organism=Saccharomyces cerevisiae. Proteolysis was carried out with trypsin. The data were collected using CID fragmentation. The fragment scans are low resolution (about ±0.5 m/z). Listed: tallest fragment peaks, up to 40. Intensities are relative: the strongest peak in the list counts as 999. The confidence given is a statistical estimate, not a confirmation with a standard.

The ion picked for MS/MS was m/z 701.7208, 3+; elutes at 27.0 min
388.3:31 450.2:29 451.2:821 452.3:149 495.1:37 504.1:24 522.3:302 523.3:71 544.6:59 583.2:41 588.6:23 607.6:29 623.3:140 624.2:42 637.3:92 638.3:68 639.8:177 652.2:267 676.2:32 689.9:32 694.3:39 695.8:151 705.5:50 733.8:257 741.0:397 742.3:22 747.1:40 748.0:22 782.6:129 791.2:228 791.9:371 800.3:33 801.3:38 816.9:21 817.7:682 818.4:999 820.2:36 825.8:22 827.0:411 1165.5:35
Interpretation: [iTRAQ8plex]-IETVSSEDLMATAK[iTRAQ8plex] (0.99)
Monoisotopic mass: 2102.1390 Da
Precursor error: +0.7 ppm
Matched intensity: 51%
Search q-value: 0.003
Protein: Saccharopine dehydrogenase [NADP(+), L-glutamate-forming] (LYS9, P38999)
Protein positions: 194-207
Fragment matches: 451.2 = y1, 522.3 = y2, 623.3 = y3, 694.3 = y4, 1165.5 = b8, 639.8 = b9 2+, 705.5 = b10 2+, 741.0 = b11 2+, 791.9 = b12 2+, 827.0 = b13 2+, 782.6 = b12-H2O 2+, 695.8 = precursor-H2O 3+, 452.3 = y1 isotope, 523.3 = y2 isotope, 624.2 = y3 isotope